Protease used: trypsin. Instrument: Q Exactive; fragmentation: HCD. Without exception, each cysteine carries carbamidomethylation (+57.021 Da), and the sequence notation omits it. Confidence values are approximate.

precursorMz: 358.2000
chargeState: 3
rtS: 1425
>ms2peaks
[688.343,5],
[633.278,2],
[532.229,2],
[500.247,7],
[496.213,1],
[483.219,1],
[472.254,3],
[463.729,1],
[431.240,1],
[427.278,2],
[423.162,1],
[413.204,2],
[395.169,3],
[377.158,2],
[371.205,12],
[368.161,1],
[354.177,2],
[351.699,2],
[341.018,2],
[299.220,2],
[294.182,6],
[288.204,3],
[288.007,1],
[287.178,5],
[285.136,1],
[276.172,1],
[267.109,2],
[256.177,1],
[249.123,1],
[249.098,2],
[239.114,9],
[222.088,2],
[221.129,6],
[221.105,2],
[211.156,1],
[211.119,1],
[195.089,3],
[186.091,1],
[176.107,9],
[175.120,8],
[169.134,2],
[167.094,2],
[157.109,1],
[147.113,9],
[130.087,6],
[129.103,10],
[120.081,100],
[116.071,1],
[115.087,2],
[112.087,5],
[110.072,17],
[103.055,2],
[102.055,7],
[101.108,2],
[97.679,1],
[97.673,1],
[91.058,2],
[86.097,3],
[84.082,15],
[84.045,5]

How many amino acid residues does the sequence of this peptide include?
8 amino acid residues.

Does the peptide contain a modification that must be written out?
No reportable modification.

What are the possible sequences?
RVDEERLR - high

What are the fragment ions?
175.120  y1+
288.204  y2+
287.178  y4++
351.699  y5++
256.177  b2+
371.205  b3+
500.247  b4+
157.109  y1-H2O+
427.278  y3-NH3+
354.177  b3-NH3+
483.219  b4-NH3+
472.254  a4+
84.045  imm(E-H2O)
86.097  imm(L/I)
102.055  imm(E)
112.087  imm(R-NH3)

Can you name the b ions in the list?
b2, b3 and b4.